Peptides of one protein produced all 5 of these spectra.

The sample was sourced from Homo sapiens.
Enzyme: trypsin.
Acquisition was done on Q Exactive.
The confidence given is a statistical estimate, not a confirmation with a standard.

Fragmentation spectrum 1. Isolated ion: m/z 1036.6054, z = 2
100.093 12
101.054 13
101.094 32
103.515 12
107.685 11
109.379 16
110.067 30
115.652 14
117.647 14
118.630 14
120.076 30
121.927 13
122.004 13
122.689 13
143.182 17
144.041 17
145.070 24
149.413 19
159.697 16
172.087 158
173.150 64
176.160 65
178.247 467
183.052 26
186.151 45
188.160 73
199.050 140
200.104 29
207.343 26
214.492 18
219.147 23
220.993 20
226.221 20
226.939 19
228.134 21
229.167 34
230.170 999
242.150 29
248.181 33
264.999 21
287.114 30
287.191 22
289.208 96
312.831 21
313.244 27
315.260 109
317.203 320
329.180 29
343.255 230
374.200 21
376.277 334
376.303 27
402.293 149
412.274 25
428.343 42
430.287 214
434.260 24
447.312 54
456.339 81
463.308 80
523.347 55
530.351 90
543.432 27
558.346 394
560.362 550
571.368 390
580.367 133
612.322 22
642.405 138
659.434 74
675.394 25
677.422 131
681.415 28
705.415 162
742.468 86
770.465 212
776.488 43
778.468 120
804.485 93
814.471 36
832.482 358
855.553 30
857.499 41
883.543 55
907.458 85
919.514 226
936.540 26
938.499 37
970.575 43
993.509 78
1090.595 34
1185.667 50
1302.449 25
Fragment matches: [(230.170, "whole tag"), (560.362, "y3"), (571.368, "b3"), (376.277, "y1"), (343.255, "b1"), (770.465, "b5"), (642.405, "b4"), (315.260, "a1"), (742.468, "a5"), (456.339, "b2"), (463.308, "y2"), (883.543, "b6"), (1185.667, "b10"), (970.575, "b7"), (428.343, "a2"), (855.553, "a6"), (329.180, "QLS internal"), (675.394, "y4"), (228.134, "GGI internal")]
Interpretation: [+229.1629]-LLDAQLSTGGIVDPSK[+229.1629] (confidence 0.99)

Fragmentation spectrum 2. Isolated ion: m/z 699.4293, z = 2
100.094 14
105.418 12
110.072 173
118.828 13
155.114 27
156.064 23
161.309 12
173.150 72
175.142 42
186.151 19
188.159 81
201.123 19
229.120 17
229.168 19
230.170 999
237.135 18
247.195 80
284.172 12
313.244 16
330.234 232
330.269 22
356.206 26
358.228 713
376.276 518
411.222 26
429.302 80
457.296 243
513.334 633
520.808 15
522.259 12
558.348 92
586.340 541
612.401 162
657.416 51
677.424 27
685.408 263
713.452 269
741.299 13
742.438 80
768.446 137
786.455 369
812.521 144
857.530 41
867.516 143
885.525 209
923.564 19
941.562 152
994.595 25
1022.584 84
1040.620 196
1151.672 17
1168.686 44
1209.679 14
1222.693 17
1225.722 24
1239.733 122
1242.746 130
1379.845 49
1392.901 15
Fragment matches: [(230.170, "whole tag"), (358.228, "b1"), (513.334, "y2"), (586.340, "b3"), (376.276, "y1"), (786.455, "b5"), (713.452, "y4"), (685.408, "b4"), (457.296, "b2"), (330.234, "a1"), (885.525, "b6"), (1040.620, "y7"), (110.072, "immonium H"), (612.401, "y3"), (941.562, "y6"), (812.521, "y5"), (867.516, "b6-H2O"), (768.446, "b5-H2O"), (558.348, "a3"), (1022.584, "b7"), (429.302, "a2"), (657.416, "a4"), (857.530, "a6"), (994.595, "a7"), (201.123, "VT internal"), (237.135, "VH internal"), (229.120, "VE internal")]
Interpretation: [+229.1629]-QVEVTVHK[+229.1629] (confidence 0.99)

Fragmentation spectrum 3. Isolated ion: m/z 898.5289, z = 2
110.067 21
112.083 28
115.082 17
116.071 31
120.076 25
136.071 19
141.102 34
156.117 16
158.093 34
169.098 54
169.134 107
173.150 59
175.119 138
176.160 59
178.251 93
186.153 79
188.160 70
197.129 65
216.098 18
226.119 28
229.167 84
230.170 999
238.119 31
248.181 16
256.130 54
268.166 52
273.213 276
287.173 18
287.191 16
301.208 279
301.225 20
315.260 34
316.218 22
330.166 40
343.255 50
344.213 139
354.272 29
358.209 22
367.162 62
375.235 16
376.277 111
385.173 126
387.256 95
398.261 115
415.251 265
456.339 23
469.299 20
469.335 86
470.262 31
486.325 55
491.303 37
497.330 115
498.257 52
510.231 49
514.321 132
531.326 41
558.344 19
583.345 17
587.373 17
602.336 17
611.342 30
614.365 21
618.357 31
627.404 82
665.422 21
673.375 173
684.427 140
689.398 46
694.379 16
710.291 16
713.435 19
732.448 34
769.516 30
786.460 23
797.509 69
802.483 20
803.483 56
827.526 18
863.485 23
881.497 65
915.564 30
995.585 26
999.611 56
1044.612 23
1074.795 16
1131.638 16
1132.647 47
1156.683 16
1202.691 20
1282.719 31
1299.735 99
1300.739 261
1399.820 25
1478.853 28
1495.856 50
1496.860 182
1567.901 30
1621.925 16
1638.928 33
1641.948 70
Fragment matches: [(230.170, "whole tag"), (301.208, "b1"), (273.213, "a1"), (175.119, "y1"), (385.173, "PASE internal"), (497.330, "b3"), (398.261, "b2"), (1299.735, "y13"), (469.335, "a3"), (881.497, "b7"), (256.130, "PAS internal"), (498.257, "PASEL internal"), (268.166, "VPA internal"), (1495.856, "y15"), (689.398, "y7"), (531.326, "y5"), (330.166, "SEL internal"), (158.093, "y1-NH3"), (1282.719, "y13-NH3"), (238.119, "PAS-H2O internal"), (618.357, "y6"), (915.564, "y9"), (611.342, "PASELL internal"), (863.485, "b7-H2O"), (1044.612, "y10"), (358.209, "y3-NH3"), (665.422, "b5"), (802.483, "y8"), (1202.691, "y12"), (216.098, "ASG internal"), (375.235, "y3"), (1131.638, "y11"), (1621.925, "b15")]
Interpretation: [+229.1629]-APVPASELLASGVLSR (confidence 0.99)

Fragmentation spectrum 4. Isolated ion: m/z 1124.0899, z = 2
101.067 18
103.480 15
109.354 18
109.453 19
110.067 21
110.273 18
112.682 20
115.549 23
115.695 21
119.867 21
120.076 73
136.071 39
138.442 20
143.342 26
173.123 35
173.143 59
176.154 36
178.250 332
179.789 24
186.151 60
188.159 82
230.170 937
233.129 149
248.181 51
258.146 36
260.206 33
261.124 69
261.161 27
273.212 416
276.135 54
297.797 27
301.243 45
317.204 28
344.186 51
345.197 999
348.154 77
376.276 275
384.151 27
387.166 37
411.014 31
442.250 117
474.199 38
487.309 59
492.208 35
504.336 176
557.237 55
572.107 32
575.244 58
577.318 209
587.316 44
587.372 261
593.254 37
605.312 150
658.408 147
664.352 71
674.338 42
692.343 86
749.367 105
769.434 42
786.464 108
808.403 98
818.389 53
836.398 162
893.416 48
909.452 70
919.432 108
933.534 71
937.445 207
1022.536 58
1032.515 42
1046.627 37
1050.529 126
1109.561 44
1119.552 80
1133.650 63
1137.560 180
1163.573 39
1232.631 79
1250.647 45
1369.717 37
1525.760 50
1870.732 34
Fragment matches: [(345.197, "b1"), (230.170, "whole tag"), (376.276, "y1"), (587.372, "y3-CH4SO"), (577.318, "a3"), (937.445, "b7"), (1137.560, "b9"), (504.336, "y2"), (836.398, "b6"), (605.312, "b3"), (233.129, "PY-CO internal"), (658.408, "y4-CH4SO"), (1050.529, "b8"), (442.250, "b2"), (786.464, "y5-CH4SO"), (919.432, "b7-H2O"), (749.367, "b5"), (808.403, "a6"), (692.343, "b4"), (1119.552, "b9-H2O"), (1232.631, "b10-H2O"), (348.154, "PYS internal"), (664.352, "a4"), (933.534, "y6-CH4SO"), (909.452, "a7"), (261.124, "PY internal"), (1133.650, "y8-CH4SO"), (487.309, "y2-NH3"), (1022.536, "a8"), (276.135, "FQ internal"), (818.389, "b6-H2O"), (1525.760, "b12"), (1250.647, "b10"), (1109.561, "a9"), (1032.515, "b8-H2O"), (674.338, "b4-H2O"), (593.254, "PYSGST internal"), (492.208, "PYSGS internal"), (317.204, "a1"), (261.161, "LF internal")]
Interpretation: [+229.1629]-DPYSGSTISLFQAM[+15.9949]QK[+229.1629] (confidence 0.99)

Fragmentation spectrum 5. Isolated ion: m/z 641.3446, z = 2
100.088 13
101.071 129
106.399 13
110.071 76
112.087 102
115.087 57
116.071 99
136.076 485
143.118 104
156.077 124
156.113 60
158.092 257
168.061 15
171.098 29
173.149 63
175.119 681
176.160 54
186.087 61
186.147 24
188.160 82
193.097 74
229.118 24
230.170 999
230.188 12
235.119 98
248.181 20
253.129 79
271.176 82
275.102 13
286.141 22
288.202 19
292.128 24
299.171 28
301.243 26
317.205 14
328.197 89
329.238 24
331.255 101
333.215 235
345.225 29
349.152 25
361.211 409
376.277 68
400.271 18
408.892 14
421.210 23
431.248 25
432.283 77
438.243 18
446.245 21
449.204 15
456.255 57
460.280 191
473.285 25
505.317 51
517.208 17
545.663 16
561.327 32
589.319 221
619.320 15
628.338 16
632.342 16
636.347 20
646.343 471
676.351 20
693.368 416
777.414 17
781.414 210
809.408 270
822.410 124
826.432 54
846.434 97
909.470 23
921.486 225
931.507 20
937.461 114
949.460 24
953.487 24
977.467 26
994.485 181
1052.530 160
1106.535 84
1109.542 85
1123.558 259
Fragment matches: [(230.170, "whole tag"), (175.119, "y1"), (136.076, "immonium Y"), (646.343, "b4"), (693.368, "y6"), (361.211, "b1"), (809.408, "b5"), (158.092, "y1-NH3"), (333.215, "a1"), (921.486, "y8"), (589.319, "b3"), (781.414, "a5"), (460.280, "b2"), (994.485, "b7"), (101.071, "immonium Q"), (822.410, "y7"), (937.461, "b6"), (112.087, "immonium R-NH3"), (328.197, "y3-NH3"), (271.176, "y2-NH3"), (432.283, "a2"), (186.087, "QG internal"), (456.255, "y4-NH3"), (561.327, "a3"), (345.225, "y3"), (299.171, "QGL internal"), (977.467, "b7-NH3"), (473.285, "y4"), (349.152, "GYQ internal"), (229.118, "VE internal"), (292.128, "YQ internal"), (909.470, "a6"), (286.141, "VEG internal"), (636.347, "y5"), (288.202, "y2"), (628.338, "b4-H2O"), (632.342, "precursor-H2O++"), (449.204, "VEGY internal"), (619.320, "y5-NH3")]
Interpretation: [+229.1629]-MVEGYQGLR (confidence 0.99)

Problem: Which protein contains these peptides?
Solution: Plectin (PLEC, Q15149).